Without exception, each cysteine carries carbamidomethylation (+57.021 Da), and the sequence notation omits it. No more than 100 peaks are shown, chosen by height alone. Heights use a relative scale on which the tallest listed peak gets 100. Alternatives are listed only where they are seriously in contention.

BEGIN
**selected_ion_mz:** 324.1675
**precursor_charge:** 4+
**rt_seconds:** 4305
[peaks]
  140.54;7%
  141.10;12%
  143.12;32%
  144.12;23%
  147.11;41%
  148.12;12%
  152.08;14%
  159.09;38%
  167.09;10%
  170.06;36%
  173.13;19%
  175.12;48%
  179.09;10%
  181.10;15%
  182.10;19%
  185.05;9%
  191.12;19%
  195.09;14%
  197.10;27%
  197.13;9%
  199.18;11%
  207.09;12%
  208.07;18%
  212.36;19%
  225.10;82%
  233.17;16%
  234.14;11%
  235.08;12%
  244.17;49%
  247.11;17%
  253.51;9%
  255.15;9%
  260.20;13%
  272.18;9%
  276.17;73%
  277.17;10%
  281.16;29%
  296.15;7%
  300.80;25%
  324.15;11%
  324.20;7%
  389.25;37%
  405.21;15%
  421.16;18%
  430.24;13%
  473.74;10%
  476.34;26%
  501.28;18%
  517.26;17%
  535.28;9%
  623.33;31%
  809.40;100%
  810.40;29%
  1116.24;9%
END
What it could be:
1. FLSHWD(-h2o)HITR (confidence 85%)
Formula: C61H84N18O14; Monoisotopic mass: 1292.6414 Da; Error: -0.4 ppm; Bond coverage: 7 of 9; Source protein: Enoyl-CoA hydratase, mitochondrial (Echs1, P14604); Position in protein: 116-125; Organism: Rattus norvegicus
Annotation:
* 159.09 = W immonium
* 175.12 = y1
* 233.17 = a2
* 255.15 = y4-NH3^2
* 276.17 = y2
* 277.17 = y2 iso1
* 389.25 = y3
* 405.21 = y6^2
* 421.16 = HWD(-h2o) internal
* 473.74 = y7^2
* 517.26 = y8^2
* 623.33 = y5
* 809.40 = y6
* 810.40 = y6 iso1

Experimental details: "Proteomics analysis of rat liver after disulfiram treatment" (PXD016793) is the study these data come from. Sample from Rattus norvegicus. Experimental condition: strain: Sprague-Dawley; material: liver; treatment: none (standard diet alone); dose: 0 mg/kg body weight; medium: standard diet; time: 12 weeks. The peptides result from digestion with trypsin. MS/MS on Q Exactive, fragmentation by HCD.